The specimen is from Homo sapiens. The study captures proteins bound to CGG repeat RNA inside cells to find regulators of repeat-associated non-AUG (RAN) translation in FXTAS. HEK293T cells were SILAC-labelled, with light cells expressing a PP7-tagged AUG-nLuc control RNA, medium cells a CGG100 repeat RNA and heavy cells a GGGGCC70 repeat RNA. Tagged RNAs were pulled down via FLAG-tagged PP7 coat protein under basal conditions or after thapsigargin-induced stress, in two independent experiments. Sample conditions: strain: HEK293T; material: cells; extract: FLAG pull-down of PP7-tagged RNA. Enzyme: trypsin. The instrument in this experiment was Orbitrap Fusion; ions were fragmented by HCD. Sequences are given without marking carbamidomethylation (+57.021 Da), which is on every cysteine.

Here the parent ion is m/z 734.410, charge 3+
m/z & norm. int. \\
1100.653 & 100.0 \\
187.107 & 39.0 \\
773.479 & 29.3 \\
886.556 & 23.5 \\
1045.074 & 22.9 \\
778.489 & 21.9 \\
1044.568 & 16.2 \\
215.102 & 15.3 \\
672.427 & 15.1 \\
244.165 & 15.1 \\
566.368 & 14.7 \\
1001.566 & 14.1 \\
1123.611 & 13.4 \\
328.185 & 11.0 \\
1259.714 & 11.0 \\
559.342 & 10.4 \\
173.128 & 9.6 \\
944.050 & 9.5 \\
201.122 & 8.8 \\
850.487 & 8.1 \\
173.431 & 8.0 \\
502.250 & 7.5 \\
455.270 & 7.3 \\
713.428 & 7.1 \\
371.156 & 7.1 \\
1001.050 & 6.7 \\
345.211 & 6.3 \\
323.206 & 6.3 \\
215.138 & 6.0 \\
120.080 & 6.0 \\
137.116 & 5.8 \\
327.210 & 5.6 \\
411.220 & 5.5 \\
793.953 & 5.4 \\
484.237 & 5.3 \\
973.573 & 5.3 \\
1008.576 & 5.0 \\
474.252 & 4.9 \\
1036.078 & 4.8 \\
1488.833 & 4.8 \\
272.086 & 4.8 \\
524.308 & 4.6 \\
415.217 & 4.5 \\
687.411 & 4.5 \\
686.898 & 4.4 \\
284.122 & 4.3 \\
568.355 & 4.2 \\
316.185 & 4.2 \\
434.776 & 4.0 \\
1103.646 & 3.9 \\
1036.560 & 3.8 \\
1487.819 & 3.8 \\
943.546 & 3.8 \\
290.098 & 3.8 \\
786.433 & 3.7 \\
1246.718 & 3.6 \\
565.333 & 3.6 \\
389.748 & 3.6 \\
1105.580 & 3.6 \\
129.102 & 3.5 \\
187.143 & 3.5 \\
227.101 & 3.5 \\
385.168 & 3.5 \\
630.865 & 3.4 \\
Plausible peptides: {"ISDSVLVDIK[Label:13C(6)15N(2)]DTEPLIQTAK[Label:13C(6)15N(2)]": "99%"}
Mods: a heavy SILAC label on K10 and a heavy SILAC label on K20 | Chemical formula: C84[13C]12H165N19[15N]4O34 | Share of listed intensity explained: 35% | From protein: T-complex protein 1 subunit epsilon (CCT5, P48643) | Protein's organism: Homo sapiens | Neutral mass: 2200.208 Da | Order not shown by the fragments: S4-V5, T12-E13, P14-L15, T18-K20
Peak labels: 327.210 y3+; 455.270 y4+; 568.355 y5+; 778.489 y7+; 389.748 y7++; 1008.576 y9+; 1123.611 y10+; 1259.714 y11+; 686.898 y12++; 1487.819 y13+; 793.953 y14++; 850.487 y15++; 943.546 y17++; 1001.050 y18++; 1044.568 y19++; 201.122 b2+; 502.250 b5+; 137.116 y1-H2O+; 1105.580 y10-H2O+; 385.168 b4-H2O+; 484.237 b5-H2O+; 173.128 a2+; 474.252 a5+; 272.086 int SDS-H2O; 290.098 int SDS; 328.185 int LVD; 415.217 int DSVL; 1045.074 y19++ iso1; 1488.833 y13+ iso1